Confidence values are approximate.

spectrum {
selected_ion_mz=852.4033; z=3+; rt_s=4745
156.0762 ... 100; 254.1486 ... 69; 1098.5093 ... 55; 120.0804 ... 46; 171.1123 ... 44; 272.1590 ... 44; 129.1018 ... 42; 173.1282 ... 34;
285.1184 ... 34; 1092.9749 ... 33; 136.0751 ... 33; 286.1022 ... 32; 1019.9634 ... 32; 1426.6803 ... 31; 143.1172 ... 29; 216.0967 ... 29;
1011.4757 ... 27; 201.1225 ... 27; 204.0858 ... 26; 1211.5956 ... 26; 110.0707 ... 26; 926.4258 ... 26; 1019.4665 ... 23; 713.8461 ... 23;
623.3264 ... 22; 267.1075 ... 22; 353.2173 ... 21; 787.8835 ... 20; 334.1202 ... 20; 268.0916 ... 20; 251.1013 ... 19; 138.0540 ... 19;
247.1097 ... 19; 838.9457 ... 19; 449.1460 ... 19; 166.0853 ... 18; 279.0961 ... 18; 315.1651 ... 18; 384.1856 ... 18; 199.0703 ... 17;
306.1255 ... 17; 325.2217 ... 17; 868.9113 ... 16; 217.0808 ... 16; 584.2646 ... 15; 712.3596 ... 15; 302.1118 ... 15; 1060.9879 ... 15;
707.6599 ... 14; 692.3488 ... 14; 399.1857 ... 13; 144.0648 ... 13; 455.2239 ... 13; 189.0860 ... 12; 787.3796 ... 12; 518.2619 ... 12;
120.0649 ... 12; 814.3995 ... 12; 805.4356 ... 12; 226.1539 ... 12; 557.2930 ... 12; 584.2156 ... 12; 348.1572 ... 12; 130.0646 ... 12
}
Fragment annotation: immonium H (110.07); immonium F (120.08); immonium Y (136.08); a2 (143.12); y1 (156.08); b2 (171.11); int. TV-CO (173.13); int. TV (201.12); int. SQ (216.10); int. VM[+15.9949] (247.11); int. DY-CO (251.10); b3-H2O (254.15); y2-H2O (267.11); b3 (272.16); int. DY (279.10); y2 (285.12); int. WD (302.11); int. M[+15.9949]W-CO (306.13); int. LSN (315.17); int. M[+15.9949]W (334.12); int. TVM[+15.9949] (348.16); b4-H2O (353.22); y3 (384.19); int. M[+15.9949]WD (449.15); y4 (455.22); b5 (518.26); y5 (584.26); y6 (712.36); y13 2+ (713.85); y14 2+ (787.38); y14 2+ 13C (787.88); y15 2+ (868.91); y16 2+ (926.43); y9 (1011.48); y17 2+ (1019.47); y17 2+ 13C (1019.96); y18-CH4SO 2+ (1060.99); y18 2+ (1092.97); y10 (1098.51); y11 (1211.60); y13 (1426.68)
Leading candidate: VATVM[+15.9949]WDYFSQLSNNAKEAVEH
Reliability: 99%
Chemical formula: C113H167N29O37S
Precursor mass error: +3.2 ppm
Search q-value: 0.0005
Taxon: Homo sapiens
Observed mass: 2554.188 Da

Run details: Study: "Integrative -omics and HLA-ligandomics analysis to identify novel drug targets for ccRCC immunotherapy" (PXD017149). organism=Homo sapiens. Sample conditions: material: tumor tissue; clinical group: clear cell renal cell carcinoma; extract: HLA class II peptides (Tü39 and L243 immunoprecipitation). A protease was not used on the sample before the peptides were measured. Acquisition details: instrument LTQ Orbitrap, fragmentation HCD.